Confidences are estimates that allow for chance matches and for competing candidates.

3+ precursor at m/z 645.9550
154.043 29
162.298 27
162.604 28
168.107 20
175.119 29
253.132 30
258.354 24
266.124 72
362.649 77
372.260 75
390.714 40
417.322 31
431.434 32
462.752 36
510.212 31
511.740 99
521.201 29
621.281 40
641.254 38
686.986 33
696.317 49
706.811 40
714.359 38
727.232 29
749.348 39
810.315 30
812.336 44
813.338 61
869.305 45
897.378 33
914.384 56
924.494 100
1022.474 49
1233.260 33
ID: unidentified

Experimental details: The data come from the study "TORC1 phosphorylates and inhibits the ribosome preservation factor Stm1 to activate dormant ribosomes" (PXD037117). Species in the dataset: Saccharomyces cerevisiae and Homo sapiens. Experimental condition: extract: phosphopeptides (Fe(III)-IMAC enrichment). Instrument of acquisition: Orbitrap Fusion Lumos.